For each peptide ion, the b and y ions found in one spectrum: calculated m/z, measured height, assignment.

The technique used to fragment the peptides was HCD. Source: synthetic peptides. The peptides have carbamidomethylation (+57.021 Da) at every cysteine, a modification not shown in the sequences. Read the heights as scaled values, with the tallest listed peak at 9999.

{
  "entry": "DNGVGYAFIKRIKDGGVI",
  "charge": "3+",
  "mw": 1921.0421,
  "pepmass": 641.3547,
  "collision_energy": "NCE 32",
  "peaks": {"132.102": [900, "y1"], "230.077": [1999, "b2"], "231.170": [100, "y2"], "287.099": [2700, "b3"], "386.167": [300, "b4"], "549.853": [200, "y10 2+"], "588.335": [300, "y6"], "623.388": [500, "y11 2+"], "658.906": [1100, "y12 2+"], "731.912": [200, "b13 2+"], "740.438": [1200, "y13 2+"], "768.948": [9999, "y14 2+"], "818.483": [1200, "y15 2+"], "846.993": [3601, "y16 2+"], "857.520": [300, "y8"], "895.981": [300, "b17 2+"], "985.615": [300, "y9"], "1098.699": [200, "y10"], "1245.768": [100, "y11"], "1316.805": [100, "y12"]}
}

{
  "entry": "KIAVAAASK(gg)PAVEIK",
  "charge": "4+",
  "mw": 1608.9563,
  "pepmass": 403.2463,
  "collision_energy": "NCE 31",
  "peaks": {"147.113": [2099, "y1"], "242.186": [500, "b2"], "244.658": [100, "y4 2+"], "260.197": [2500, "y2"], "313.223": [1300, "b3"], "328.703": [1200, "y6 2+"], "389.239": [1100, "y3"], "412.292": [3501, "b4"], "449.771": [900, "y7 2+"], "483.329": [3701, "b5"], "488.308": [1500, "y4"], "493.287": [900, "y8 2+"], "528.806": [600, "y9 2+"], "554.366": [1999, "b6"], "559.345": [1100, "y5"], "564.325": [200, "y10 2+"], "625.403": [500, "b7"], "656.398": [9999, "y6"], "712.435": [200, "b8"], "898.536": [300, "y7"], "985.568": [300, "y8"]}
}

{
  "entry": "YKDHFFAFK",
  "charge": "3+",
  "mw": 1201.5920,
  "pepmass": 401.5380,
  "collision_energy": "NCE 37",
  "peaks": {"147.113": [9999, "y1"], "272.629": [300, "b4 2+"], "292.166": [400, "b2"], "294.181": [8598, "y2"], "330.181": [100, "y5 2+"], "346.164": [600, "b5 2+"], "365.218": [3899, "y3"], "398.711": [700, "y6 2+"], "407.193": [700, "b3"], "419.698": [300, "b6 2+"], "456.224": [200, "y7 2+"], "512.287": [3300, "y4"], "544.251": [1700, "b4"], "659.355": [1600, "y5"], "691.320": [600, "b5"], "796.414": [400, "y6"], "838.388": [100, "b6"], "911.441": [300, "y7"]}
}

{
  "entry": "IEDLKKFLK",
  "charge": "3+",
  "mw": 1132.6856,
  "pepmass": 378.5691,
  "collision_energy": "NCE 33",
  "peaks": {"147.113": [9999, "y1"], "204.136": [700, "y3 2+"], "243.134": [1000, "b2"], "260.197": [3200, "y2"], "332.231": [600, "y5 2+"], "358.161": [1200, "b3"], "388.773": [2800, "y6 2+"], "407.265": [4699, "y3"], "446.287": [2300, "y7 2+"], "510.808": [2099, "y8 2+"], "535.360": [5097, "y4"], "663.455": [4099, "y5"], "727.435": [200, "b6"], "776.539": [900, "y6"], "874.503": [1000, "b7"], "891.566": [400, "y7"]}
}

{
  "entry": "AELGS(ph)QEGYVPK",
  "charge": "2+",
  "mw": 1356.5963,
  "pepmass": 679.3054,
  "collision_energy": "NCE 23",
  "peaks": {"147.113": [400, "y1"], "201.087": [3300, "b2"], "244.166": [9999, "y2"], "314.171": [1200, "b3"], "343.234": [3100, "y3"], "371.193": [400, "b4"], "506.297": [200, "y4"], "563.319": [900, "y5"], "579.266": [6699, "y10 2+"], "643.787": [500, "y11 2+"], "692.361": [800, "y6"], "795.292": [400, "b7"], "820.420": [500, "y7"], "987.418": [900, "y8"], "1015.377": [800, "b9"], "1044.440": [2600, "y9"], "1114.445": [2600, "b10"], "1157.524": [1200, "y10"]}
}